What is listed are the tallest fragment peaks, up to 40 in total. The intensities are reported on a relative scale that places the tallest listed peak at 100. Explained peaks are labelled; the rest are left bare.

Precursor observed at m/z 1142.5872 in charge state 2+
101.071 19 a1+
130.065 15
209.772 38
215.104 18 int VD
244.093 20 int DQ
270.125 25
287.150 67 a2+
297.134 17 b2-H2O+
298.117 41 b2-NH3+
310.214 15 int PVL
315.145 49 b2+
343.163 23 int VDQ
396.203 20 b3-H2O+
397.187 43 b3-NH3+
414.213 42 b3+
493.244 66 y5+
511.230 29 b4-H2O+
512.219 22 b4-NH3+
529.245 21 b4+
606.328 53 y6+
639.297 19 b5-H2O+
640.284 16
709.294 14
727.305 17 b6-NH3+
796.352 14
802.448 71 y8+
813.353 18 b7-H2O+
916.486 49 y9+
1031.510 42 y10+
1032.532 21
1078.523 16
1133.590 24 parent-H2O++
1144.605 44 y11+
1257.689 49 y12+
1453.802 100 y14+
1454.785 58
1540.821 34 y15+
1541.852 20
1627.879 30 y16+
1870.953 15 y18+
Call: QWVDQSSPVLLDNPVLGSMAK (prob. 0.99)
Formula: C101H162N26O32S
Monoisotopic mass: 2283.1569 Da
Precursor mass error: +1.3 ppm
Matched intensity: 82%
Bond coverage: 13 of 20
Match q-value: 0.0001
Protein: Estradiol 17 beta-dehydrogenase 5 (Akr1c6, P70694)
Protein positions: 226-246
Organism: Mus musculus
Neutral mass: 2283.160 Da
Order taken from the database: Q1-W2, P8-V9, P14-V15, G17-K21

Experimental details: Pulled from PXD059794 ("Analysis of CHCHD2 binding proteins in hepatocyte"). Organism(s): Mus musculus. Sample conditions: material: primary hepatocytes; genotype: overexpression of human CHCHD2 (adenovirus); extract: co-immunoprecipitation eluate. Proteolytic enzyme: trypsin. The experiment used Q Exactive HF as its mass spectrometer.